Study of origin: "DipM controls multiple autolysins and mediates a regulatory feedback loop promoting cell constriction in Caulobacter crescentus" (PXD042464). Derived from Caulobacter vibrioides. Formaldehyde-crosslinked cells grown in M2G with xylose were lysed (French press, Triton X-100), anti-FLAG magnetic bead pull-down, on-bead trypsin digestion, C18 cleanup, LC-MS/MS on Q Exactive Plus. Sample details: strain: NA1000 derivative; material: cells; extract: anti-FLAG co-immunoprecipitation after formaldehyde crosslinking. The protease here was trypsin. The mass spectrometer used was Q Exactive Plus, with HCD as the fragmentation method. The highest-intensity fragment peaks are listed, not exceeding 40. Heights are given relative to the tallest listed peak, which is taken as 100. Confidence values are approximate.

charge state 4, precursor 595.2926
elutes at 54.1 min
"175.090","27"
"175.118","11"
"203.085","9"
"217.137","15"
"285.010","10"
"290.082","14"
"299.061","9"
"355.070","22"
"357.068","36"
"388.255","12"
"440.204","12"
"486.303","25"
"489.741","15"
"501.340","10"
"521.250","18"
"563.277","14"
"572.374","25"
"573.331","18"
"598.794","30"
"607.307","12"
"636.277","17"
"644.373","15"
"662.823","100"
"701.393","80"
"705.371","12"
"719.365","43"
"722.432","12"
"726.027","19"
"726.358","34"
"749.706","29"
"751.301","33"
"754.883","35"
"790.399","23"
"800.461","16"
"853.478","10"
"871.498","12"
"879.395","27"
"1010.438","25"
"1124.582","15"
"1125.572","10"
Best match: MAGLRPAGVIC[Carbamidomethyl]EIMKDDGSMAR - high, 90%
Modifications: carbamidomethylation on C11 | Monoisotopic mass: 2377.1375 Da | Precursor mass error: +1.6 ppm | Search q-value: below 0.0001 | Order not shown by the fragments: G3-V9, I10-I13, G18-A21
Peak identities: 175.090 = a2 | 175.118 = y1 | 203.085 = b2 | 440.204 = y8^2 | 521.250 = y5 | 636.277 = y6 | 726.027 = y20^3 | 726.358 = y20^3 M+1 | 749.706 = y21^3 | 751.301 = y7 | 853.478 = b9 | 879.395 = y8 | 1010.438 = y9
Probable second peptide in the scan: LRDADAAAGHFAQIAAVGASPITR (4+, m/z 595.57): 486.303 = y4 | 573.331 = y5 | 644.373 = y6 | 701.393 = y7 | 800.461 = y8 | 871.498 = y9